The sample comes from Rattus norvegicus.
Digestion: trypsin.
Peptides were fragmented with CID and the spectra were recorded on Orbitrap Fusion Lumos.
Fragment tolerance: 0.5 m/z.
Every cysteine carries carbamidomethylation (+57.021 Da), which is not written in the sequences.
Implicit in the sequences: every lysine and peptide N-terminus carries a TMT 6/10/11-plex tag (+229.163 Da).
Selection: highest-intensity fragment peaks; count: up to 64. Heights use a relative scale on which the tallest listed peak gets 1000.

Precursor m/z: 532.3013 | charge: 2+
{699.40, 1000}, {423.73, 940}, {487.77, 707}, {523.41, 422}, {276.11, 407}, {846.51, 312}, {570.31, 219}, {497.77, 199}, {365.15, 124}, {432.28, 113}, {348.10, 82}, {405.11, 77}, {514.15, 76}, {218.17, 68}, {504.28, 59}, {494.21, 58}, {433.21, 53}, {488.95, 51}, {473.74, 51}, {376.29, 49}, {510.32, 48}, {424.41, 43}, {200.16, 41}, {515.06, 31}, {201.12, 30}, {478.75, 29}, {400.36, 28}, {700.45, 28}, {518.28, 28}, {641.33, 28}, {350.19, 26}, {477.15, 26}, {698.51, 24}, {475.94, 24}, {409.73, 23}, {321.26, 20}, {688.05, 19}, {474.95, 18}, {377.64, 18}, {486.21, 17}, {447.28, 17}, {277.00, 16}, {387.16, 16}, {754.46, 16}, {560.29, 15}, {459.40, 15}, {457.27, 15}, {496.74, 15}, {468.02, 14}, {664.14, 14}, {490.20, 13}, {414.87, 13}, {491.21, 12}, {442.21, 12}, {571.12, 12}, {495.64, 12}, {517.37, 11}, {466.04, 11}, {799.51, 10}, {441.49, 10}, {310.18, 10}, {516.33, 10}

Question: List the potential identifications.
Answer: GLGLEFQA
P(correct): 99%

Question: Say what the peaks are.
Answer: 218.17 = y2, 365.15 = y3, 494.21 = y4, 400.36 = b2, 570.31 = b4, 699.40 = b5, 846.51 = b6, 200.16 = y2-H2O, 348.10 = y3-NH3, 477.15 = y4-NH3, 523.41 = p-H2O 2+, 571.12 = b4 M+1, 700.45 = b5 M+1

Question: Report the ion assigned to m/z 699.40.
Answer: The ion b5 gives the peak at m/z 699.40; it corresponds to the first 5 residues (GLGLE), charge 1+.